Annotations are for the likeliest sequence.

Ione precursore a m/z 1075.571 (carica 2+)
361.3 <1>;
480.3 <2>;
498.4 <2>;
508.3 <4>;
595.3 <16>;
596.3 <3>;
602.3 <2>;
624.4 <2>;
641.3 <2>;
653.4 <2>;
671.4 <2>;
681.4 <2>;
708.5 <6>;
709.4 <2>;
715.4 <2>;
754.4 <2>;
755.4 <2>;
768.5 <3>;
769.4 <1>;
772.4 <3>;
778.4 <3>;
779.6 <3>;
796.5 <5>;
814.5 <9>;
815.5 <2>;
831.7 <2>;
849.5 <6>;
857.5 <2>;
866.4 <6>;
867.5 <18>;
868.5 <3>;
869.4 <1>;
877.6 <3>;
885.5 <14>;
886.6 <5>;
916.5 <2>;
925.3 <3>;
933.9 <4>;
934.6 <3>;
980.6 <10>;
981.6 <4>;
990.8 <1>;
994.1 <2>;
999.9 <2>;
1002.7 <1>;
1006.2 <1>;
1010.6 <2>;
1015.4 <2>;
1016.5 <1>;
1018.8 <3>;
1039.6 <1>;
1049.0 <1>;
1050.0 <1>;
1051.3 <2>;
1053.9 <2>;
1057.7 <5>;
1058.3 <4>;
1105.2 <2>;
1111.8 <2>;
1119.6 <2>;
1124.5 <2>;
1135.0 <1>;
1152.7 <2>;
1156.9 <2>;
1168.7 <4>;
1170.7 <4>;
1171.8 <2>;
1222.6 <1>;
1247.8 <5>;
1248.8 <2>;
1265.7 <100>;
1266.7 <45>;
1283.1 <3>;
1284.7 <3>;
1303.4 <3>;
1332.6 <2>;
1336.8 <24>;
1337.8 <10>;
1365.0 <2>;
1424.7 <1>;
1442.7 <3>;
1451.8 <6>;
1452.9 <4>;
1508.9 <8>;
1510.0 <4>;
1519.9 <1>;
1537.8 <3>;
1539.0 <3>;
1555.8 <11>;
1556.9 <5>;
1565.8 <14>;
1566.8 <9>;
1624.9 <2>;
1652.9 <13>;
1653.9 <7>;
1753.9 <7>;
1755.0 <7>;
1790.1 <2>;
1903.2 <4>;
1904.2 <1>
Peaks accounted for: 361.3 is y3+ +LTK; 508.3 is y4+ +F; 595.3 is y5+ +S; 708.5 is y6+ +I; 779.6 is y7+ +A; 866.4 is y8+ +S; 980.6 is y9+ +N; 1168.7 is y11+ +GM; 1265.7 is y12+ +P; 1336.8 is y13+ +A; 1451.8 is y14+ +D; 1508.9 is y15+ +G; 1565.8 is y16+ +G; 1652.9 is y17+ +S; 1753.9 is y18+ +T; 877.6 is y18++; 933.9 is y19++ +L; 814.5 is b9+; 885.5 is b10+ +A; 1039.6 is b12+ +PG; 1170.7 is b13+ +M; 1284.7 is b14+ +N; 1442.7 is b16+ +SA; 1555.8 is b17+ +I; 1903.2 is b20+ +SFL; 849.5 is y8-NH3+; 1247.8 is y12-H2O+; 681.4 is b8-H2O+; 796.5 is b9-H2O+; 867.5 is b10-H2O+; 1537.8 is b17-H2O+; 1624.9 is b18-H2O+; 671.4 is a8+; 596.3 is y5+ iso1; 709.4 is y6+ iso1; 815.5 is b9+ iso1; 868.5 is b10-H2O+ iso1; 886.6 is b10+ iso1; 981.6 is y9+ iso1; 1171.8 is b13+ iso1; 1266.7 is y12+ iso1; 1337.8 is y13+ iso1; 1452.9 is y14+ iso1; 1510.0 is y15+ iso1; 1539.0 is b17-H2O+ iso1; 1556.9 is b17+ iso1; 1566.8 is y16+ iso1; 1653.9 is y17+ iso1; 1755.0 is y18+ iso1; 1904.2 is b20+ iso1
Rank 1: IGILTSGGDAPGMNSAISFLTK [99%]
Modifications: none | Formula: C94H156N24O31S | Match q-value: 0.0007 | Species: Mesomycoplasma hyopneumoniae

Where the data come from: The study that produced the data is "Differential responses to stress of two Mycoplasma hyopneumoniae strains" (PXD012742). Species listed for the study: Mesomycoplasma hyopneumoniae J and Mesomycoplasma hyopneumoniae 7448. The study compares proteome responses to heat and oxidative stress between a pathogenic (7448) and a non-pathogenic (J) strain of Mycoplasma hyopneumoniae. Cultures of each strain were grown under control or stress conditions, with biological replicates each analysed twice by LC-MS/MS. Recorded for this sample: strain: 7448; treatment: control (no stress). Protein digestion was performed with trypsin. Instrument: LTQ Orbitrap Elite; fragmentation: CID. Fragment m/z values are accurate only to about 0.5.